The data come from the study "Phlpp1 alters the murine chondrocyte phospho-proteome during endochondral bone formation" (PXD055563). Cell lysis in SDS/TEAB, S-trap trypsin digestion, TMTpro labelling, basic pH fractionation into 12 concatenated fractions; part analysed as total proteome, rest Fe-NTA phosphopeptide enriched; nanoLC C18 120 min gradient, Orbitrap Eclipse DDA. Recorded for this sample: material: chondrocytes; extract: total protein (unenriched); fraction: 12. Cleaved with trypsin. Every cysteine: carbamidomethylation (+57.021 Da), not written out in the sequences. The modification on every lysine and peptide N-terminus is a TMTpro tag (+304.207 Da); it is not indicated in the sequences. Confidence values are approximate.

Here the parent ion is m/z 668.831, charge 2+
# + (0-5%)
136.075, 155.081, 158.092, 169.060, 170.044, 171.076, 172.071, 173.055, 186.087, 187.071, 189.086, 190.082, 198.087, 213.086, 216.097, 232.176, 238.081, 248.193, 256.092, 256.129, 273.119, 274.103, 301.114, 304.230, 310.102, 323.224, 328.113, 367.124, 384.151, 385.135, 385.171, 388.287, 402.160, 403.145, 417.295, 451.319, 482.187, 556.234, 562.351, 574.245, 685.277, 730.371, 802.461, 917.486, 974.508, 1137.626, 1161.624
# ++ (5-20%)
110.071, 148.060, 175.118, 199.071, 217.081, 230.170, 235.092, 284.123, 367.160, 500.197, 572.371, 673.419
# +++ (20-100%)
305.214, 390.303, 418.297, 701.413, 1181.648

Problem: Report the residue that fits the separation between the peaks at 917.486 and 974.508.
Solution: For a gap of 57.022, the match is glycine (G), with residue mass 57.021.

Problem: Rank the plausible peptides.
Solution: LPGETDGQSE
Assignment confidence: confident

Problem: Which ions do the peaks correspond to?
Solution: 418.297: b1+, 390.303: a1+, 305.214: tag ion, 701.413: b4+, 235.092: y2+, 572.371: b3+, 217.081: y2-H2O+, 148.060: y1+, 284.123: int. PGE, 500.197: int. PGETD, 673.419: a4+, 917.486: b6+, 173.055: int. DG, 155.081: int. PG, 186.087: int. GQ, 802.461: b5+, 256.092: int. TDG-H2O, 273.119: int. GQS, 274.103: int. TDG, 385.171: int. PGET, 403.145: y4-NH3+, 301.114: int. DGQ, 974.508: b7+, 402.160: y4-H2O+, 198.087: int. QS-H2O, 169.060: int. GE-H2O, 158.092: int. GQ-CO, 187.071: int. GE, 216.097: int. QS